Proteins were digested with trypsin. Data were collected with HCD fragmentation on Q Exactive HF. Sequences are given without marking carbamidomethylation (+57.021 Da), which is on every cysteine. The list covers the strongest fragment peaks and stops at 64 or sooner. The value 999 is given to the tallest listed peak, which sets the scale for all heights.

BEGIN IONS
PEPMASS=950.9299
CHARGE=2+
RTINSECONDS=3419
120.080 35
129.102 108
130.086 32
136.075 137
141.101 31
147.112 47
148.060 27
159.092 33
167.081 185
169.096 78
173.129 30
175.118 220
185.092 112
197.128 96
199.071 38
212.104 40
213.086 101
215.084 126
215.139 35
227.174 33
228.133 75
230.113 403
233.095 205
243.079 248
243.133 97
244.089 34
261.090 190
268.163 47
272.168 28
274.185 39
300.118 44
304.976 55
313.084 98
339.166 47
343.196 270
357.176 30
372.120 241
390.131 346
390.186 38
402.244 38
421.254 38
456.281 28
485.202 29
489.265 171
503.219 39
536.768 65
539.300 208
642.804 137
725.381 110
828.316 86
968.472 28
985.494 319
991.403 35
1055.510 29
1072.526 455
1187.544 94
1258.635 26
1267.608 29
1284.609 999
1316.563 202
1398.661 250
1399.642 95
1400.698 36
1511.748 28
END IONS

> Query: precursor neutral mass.
1899.845 Da = 2 × (m/z − 1.00728).

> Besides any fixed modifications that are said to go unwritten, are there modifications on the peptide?
Nope.

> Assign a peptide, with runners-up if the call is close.
EMELNPDSPYWHQVR
Assignment confidence: 99%
Close rivals: none

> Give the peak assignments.
  136.075 Imm-Y
  159.092 Imm-W
  167.081 internal SP-H2O
  175.118 y1
  185.092 internal SP
  212.104 internal NP
  213.086 internal PD
  215.139 internal EL-CO
  228.133 internal LN
  233.095 a2
  243.079 b2-H2O
  243.133 internal EL
  261.090 b2
  274.185 y2
  300.118 internal PDS
  339.166 internal ELN-H2O
  357.176 internal ELN
  372.120 b3-H2O
  390.131 b3
  402.244 y3
  485.202 b4-H2O
  503.219 b4
  536.768 y8++
  539.300 y4
  642.804 y10++
  725.381 y5
  968.472 y7-NH3
  985.494 y7
  1055.510 y8-NH3
  1072.526 y8
  1187.544 y9
  1284.609 y10
  1398.661 y11
  1511.748 y12

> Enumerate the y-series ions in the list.
y1, y2, y3, y4, y5, y7, y8, y9, y10, y11 and y12.

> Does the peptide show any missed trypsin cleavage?
None.